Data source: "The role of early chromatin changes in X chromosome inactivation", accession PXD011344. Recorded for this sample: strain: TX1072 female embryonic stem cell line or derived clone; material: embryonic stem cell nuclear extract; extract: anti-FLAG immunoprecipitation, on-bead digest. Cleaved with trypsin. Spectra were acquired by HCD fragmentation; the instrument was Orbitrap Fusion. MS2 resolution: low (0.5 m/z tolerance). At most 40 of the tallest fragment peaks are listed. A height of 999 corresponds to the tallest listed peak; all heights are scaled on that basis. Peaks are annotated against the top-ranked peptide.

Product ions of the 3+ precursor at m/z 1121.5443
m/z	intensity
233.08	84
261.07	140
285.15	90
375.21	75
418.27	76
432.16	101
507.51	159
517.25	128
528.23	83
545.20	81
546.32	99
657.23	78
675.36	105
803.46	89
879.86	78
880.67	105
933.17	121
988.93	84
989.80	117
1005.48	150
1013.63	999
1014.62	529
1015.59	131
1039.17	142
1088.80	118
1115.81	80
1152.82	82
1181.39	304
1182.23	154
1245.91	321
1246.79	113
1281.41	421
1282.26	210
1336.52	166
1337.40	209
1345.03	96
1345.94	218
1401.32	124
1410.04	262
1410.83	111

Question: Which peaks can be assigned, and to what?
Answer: 418.27 y4, 546.32 y5 +Q, 675.36 y6 +E, 803.46 y7 +Q, 1013.63 y9 +PL, 507.51 y9^2, 933.17 y17^2, 989.80 y18^2 +L, 1039.17 y19^2 +V, 1088.80 y20^2 +V, 1152.82 y21^2 +Q, 1181.39 y22^2 +G, 1245.91 y23^2 +E, 1281.41 y24^2 +A, 1410.04 y26^2 +EQ, 261.07 b2 +ME, 375.21 b3 +N, 432.16 b4 +G, 545.20 b5 +L, 233.08 a2, 517.25 a5, 528.23 b5-NH3 or y5-H2O, 1345.03 y25^2 or b25^2, 1115.81 parent-H2O^3, 1014.62 y9 isotope

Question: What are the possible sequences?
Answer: MENGLEQAEGQVVLHGDEDQGIPLQEQGTLK (confidence 99%)

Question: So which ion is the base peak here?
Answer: It is y9 at m/z 1013.63: the last 9 residues (PLQEQGTLK), charge 1+.

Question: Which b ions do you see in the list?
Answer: b2, b3, b4 and b5.

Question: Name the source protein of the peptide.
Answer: Nestin (Nes, Q6P5H2), residues 1801 to 1831.

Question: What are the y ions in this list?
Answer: y4, y5, y6, y7, y9, y17, y18, y19, y20, y21, y22, y23, y24 and y26.